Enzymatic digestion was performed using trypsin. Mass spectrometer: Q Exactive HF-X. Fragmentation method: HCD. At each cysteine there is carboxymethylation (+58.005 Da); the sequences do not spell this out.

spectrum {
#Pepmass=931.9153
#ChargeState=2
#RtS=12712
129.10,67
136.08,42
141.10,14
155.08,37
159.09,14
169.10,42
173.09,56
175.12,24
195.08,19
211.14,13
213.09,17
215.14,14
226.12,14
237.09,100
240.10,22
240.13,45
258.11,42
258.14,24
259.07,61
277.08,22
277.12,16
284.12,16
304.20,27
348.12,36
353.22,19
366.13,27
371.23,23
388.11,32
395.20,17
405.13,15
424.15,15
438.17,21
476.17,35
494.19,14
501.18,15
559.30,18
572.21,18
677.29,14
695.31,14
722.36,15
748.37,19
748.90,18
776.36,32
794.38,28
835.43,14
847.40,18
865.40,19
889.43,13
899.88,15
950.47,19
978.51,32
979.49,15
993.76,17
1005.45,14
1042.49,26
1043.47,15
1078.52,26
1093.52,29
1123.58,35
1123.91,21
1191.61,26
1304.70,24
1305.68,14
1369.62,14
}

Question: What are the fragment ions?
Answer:
y2 +M[Oxidation]A: 237.09
y3 +E: 366.13
y4 +Q: 494.19
b2 +EK: 258.14
b3 +L: 371.23
b5 +CY: 695.31
b6 +V: 794.38
b7 +A: 865.40
b8 +L: 978.51
b9 +D: 1093.52
b11 +FE: 1369.62
y2-64: 173.09
y3-18: 348.12
y4-18: 476.17
y9-64: 1005.45
b2-18: 240.13
b3-18: 353.22
b5-18: 677.29
b6-18: 776.36
b7-18: 847.40
int(CYV): 424.15
int(LCY): 438.17
immonium Y: 136.08

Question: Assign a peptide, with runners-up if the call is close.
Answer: EKLCYVALDFEQEM[Oxidation]A
Probability: 0.99

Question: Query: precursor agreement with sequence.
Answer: Taking 931.9130 as the calculated m/z, the error equals +2.5 ppm.

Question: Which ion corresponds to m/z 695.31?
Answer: The signal at m/z 695.31 corresponds to b5, namely the first 5 residues (EKLCY), charge 1+.